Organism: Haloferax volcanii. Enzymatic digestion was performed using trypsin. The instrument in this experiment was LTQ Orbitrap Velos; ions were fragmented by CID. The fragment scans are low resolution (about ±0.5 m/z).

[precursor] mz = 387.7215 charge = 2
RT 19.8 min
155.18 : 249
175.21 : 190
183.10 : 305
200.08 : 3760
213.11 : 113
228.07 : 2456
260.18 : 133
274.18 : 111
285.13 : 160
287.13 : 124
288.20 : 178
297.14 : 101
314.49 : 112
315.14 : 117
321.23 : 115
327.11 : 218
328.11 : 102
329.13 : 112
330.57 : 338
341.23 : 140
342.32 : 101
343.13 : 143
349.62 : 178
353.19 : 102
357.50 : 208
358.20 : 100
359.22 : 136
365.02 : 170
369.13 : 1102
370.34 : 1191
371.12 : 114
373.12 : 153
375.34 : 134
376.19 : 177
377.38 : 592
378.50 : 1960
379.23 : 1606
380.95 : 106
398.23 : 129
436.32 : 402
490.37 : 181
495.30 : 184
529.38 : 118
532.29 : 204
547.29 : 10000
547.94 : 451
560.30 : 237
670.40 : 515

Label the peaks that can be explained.
a2 (200.08); b2 (228.07); a4 (370.34); y3 (377.38); parent-H2O 2+ (378.50); y5 (547.29)

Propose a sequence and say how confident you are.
{"NIGITEK": "good, 90%"}

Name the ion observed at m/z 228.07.
The ion b2 accounts for m/z 228.07: the first 2 residues (NI), charge 1+.

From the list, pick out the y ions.
y3 and y5.

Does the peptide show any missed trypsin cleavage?
The peptide contains none.

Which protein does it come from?
Archaemetzincin (amzA, A0A6C0UPD5), residues 69 to 75.